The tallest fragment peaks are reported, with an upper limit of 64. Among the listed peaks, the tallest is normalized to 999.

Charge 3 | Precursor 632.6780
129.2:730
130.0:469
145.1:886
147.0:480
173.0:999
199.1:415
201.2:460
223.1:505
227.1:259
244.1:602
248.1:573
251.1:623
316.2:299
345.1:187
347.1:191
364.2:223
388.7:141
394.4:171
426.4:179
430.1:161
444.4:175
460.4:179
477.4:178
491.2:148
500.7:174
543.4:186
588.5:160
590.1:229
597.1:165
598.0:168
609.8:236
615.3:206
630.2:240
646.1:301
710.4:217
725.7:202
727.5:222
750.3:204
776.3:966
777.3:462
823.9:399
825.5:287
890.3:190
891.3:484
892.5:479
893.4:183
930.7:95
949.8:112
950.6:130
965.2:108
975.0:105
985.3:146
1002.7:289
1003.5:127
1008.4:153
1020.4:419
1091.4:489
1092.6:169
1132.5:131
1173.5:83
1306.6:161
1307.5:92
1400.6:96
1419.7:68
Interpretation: HLLLLSSELANARDDTK, probability 98%
Modified residues: none
Intensity explained: 26%
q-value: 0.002
Fragment annotation:
  129.2 y1-H2O
  147.0 y1
  223.1 a2
  248.1 y2
  251.1 b2
  345.1 y3-H2O
  364.2 b3
  477.4 b4
  710.4 y13²⁺ or b13²⁺
  823.9 y15²⁺
  890.3 y8
  1132.5 y10
  1306.6 y12
  1307.5 y12 isotope
  1419.7 y13

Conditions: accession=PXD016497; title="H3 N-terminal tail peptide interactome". The biological material was derived from Xenopus laevis. Sample details: material: egg extract; extract: biotinylated H3.3 N-terminal tail peptide pull-down, streptavidin beads. Protein cleavage by trypsin. Spectra were recorded on Orbitrap Fusion using HCD fragmentation. Fragment tolerance: 0.5 m/z.